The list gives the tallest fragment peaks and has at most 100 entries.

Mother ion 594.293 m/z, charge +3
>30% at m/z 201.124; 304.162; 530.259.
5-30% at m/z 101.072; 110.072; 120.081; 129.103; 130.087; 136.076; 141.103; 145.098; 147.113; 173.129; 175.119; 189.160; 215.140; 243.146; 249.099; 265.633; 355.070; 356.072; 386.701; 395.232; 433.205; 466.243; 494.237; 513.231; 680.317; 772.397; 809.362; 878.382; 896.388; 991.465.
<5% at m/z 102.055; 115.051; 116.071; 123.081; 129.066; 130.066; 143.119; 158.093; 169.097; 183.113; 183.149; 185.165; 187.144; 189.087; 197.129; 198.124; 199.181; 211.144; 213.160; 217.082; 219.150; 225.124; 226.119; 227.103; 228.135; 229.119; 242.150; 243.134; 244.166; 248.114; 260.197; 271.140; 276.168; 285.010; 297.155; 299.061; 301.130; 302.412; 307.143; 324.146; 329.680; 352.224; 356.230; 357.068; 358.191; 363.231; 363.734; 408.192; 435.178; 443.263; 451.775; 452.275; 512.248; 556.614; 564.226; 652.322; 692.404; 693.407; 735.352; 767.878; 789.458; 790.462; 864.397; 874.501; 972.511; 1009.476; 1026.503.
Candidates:
- DIQHWESLK[+114.0429]PEER [0.99]
PTMs: a diglycine remnant of ubiquitin on K9
Formula: C77H117N23O26
Monoisotopic mass: 1779.8540 Da
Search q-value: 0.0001
Species: Homo sapiens
Measured neutral mass: 1779.857 Da
Assignments:
101.072 → imm(Q)
102.055 → imm(E)
110.072 → imm(H)
158.093 → y1-NH3
175.119 → y1
189.087 → int ES-CO
201.124 → a2
217.082 → int ES
227.103 → int PE
229.119 → b2
242.150 → int IQ
265.633 → y4 2+
304.162 → y2
324.146 → int HW
356.230 → int LK[+114.0429]
386.701 → y5 2+
433.205 → y3
443.263 → int SLK[+114.0429]
466.243 → a4
494.237 → b4
512.248 → y4-H2O
513.231 → y4-NH3
530.259 → y4
652.322 → a5
680.317 → b5
767.878 → y11-H2O 2+
772.397 → y5
809.362 → b6
878.382 → b7-H2O
896.388 → b7
972.511 → y7
991.465 → b8-H2O
1009.476 → b8

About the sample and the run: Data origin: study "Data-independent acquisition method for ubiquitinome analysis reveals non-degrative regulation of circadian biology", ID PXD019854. The biological source of the sample is Homo sapiens. Sample details: strain: U2OS; material: cells; treatment: MG132 (proteasome inhibitor); dose: 10 µM; time: 4 h; medium: DMEM with 10% fetal bovine serum; extract: diGly (K-ε-GG) antibody enrichment; fraction: pool P1. Protease used: trypsin. The fragmentation method was HCD, and the measurements were made on Q Exactive.